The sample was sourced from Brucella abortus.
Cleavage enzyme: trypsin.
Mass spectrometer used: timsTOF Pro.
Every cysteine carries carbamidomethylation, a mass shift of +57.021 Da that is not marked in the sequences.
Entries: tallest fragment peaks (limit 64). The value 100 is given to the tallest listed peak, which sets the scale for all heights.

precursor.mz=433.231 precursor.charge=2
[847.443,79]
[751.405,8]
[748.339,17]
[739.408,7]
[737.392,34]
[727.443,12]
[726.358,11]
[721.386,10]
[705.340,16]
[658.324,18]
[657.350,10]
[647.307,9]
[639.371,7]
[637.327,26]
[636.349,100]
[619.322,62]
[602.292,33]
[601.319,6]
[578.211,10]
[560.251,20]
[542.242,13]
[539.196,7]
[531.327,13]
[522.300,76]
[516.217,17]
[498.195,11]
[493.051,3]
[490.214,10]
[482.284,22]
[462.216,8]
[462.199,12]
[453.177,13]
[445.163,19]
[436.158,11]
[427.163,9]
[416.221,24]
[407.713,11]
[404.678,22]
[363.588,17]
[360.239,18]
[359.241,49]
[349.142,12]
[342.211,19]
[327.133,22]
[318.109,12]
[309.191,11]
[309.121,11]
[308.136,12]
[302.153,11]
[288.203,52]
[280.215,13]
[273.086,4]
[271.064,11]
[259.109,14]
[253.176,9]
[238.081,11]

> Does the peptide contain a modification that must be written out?
Negative.

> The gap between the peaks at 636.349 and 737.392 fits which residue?
The distance between the peaks is 101.043, which fits the residue mass of threonine (T), 101.048.

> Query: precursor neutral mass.
The expression (m/z − 1.00728) × 2 evaluates to 864.447 Da.

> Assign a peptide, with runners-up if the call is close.
QTNYAIR
Assignment confidence: 99%

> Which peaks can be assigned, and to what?
- 288.203: y2
- 327.133: b3-NH3
- 342.211: y3-NH3
- 359.241: y3
- 522.300: y4
- 560.251: b5-H2O
- 619.322: y5-NH3
- 636.349: y5
- 737.392: y6

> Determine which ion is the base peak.
m/z 636.349: y5, the last 5 residues (NYAIR), charge 1+.